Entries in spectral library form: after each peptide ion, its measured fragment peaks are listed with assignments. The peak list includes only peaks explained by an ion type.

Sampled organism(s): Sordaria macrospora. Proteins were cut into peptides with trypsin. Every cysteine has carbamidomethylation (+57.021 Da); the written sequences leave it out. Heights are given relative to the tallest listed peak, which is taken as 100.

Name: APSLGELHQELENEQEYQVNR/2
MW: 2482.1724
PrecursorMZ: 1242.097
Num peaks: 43
289.161 21 y2
388.230 21 y3
484.238 10 int(PSLGE)
508.254 7 int(ELHQ)
516.289 27 y4
537.264 8 b6-H2O
555.277 22 b6
640.366 16 a7
650.348 10 b7-H2O
668.362 27 b7
679.350 43 y5
777.426 22 a8
805.421 64 b8
808.392 23 y6
933.479 46 b9
936.455 39 y7
1062.518 34 b10
1065.493 22 y8
1149.549 22 y19-NH3^2+
1158.055 7 y19^2+
1162.530 9 y9-NH3
1175.610 25 b11
1179.539 64 y9
1233.593 100 precursor-NH3^2+
1304.642 26 b12
1308.586 33 y10
1418.675 10 b13
1421.661 71 y11
1532.701 10 y12-H2O
1547.736 16 b14
1550.716 42 y12
1661.747 41 y13-NH3
1678.775 78 y13
1798.810 14 y14-NH3
1815.821 37 y14
1928.911 37 y15
1967.906 13 b17
2095.968 12 b18
2114.971 22 y17
2195.021 10 b19
2211.019 11 y18-NH3
2309.045 7 b20
2315.107 18 y19
Certainty: very strong, 99%

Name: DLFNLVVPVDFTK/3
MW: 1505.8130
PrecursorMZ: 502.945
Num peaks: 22
120.078 37 immonium F
129.103 6 y1-H2O
130.086 4 y1-NH3
147.114 5 y1
169.134 7 int(VP-CO)
197.128 7 int(VP)
201.124 45 a2
229.118 7 b2
262.119 23 int(FN)
312.156 28 int(PVD)
353.691 16 y6^2+
375.201 9 int(LFN)
376.184 8 b3
395.229 7 y3
473.201 7 b4-NH3
490.230 17 b4
510.256 23 y4
586.290 7 b5-NH3
603.312 31 b5
609.315 9 y5
706.374 100 y6
805.441 23 y7
Certainty: very strong, 99%

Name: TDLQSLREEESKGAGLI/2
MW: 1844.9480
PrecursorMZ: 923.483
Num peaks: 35
186.087 8 int(GAG)
216.135 7 int(SK)
217.082 18 b2
242.149 16 int(LQ)
299.171 26 int(GAGL)
330.165 11 b3
558.363 18 y6
645.397 19 y7
728.358 14 b13-H2O^2+
737.362 18 b13^2+
749.894 4 y14-H2O^2+
758.889 13 y14^2+
772.883 22 b14^2+
774.436 6 y8
801.391 7 b15^2+
814.439 15 b7
815.448 43 y15^2+
848.929 11 b16-H2O^2+
857.925 20 b16^2+
914.481 26 precursor-H2O^2+
943.481 11 b8
1044.532 8 a9
1072.525 50 b9
1170.604 14 y11-H2O
1173.578 11 a10
1188.617 8 y11
1201.567 100 b10
1260.599 4 a11
1270.606 18 b11-H2O
1288.598 62 b11
1388.729 16 y13
1416.699 71 b12
1473.732 9 b13
1516.763 6 a14
1544.753 8 b14
Certainty: very strong, 99%